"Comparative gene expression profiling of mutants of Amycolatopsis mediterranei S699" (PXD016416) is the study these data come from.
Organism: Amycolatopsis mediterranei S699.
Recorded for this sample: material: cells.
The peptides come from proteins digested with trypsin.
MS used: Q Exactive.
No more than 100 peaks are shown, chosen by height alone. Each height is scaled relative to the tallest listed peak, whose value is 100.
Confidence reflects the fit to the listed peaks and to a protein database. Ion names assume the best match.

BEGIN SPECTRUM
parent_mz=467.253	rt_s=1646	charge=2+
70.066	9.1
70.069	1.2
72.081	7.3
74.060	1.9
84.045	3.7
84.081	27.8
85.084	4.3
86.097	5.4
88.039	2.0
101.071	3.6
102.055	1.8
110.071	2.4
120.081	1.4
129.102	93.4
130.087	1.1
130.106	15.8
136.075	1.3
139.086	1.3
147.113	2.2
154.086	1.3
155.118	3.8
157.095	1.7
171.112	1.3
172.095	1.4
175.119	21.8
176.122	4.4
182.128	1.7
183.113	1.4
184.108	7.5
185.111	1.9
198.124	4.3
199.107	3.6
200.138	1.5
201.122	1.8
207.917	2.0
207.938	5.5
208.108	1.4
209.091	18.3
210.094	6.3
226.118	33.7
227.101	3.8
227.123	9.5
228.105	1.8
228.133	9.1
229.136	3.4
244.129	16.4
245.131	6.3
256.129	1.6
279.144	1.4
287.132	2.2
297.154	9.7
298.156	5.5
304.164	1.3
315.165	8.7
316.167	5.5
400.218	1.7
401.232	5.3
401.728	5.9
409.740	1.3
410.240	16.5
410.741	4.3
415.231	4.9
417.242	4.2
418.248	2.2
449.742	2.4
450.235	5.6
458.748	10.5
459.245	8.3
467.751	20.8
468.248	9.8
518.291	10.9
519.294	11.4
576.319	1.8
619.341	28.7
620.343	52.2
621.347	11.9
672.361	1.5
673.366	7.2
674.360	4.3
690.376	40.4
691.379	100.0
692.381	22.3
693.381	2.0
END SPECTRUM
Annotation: 175.119 [y1]; 304.164 [y2]; 417.242 [y3]; 518.291 [y4]; 619.341 [y5]; 690.376 [y6]; 409.740 [y7^2]; 244.129 [b2]; 315.165 [b3]; 287.132 [y2-NH3]; 400.218 [y3-NH3]; 672.361 [y6-H2O]; 401.232 [y7-NH3^2]; 226.118 [b2-H2O]; 227.101 [b2-NH3]; 297.154 [b3-H2O]; 88.039 [a1]; 74.060 [imm(T)]; 84.045 [imm(E-H2O)]; 84.081 [imm(K-NH3)]; 86.097 [imm(L/I)]; 102.055 [imm(E)]; 85.084 [imm(K-NH3) 13C]; 176.122 [y1 13C]; 227.123 [b2-H2O 13C]; 245.131 [b2 13C]; 418.248 [y3 13C]
Candidate sequences:
1) DKATTLER (0.99)
Elemental formula: C38H68N12O15 | Explained intensity: 33% | Backbone bonds with an ion: 7 of 7 | Species: Amycolatopsis mediterranei | Measured neutral mass: 932.491 Da | Order not fixed by the main ion series: none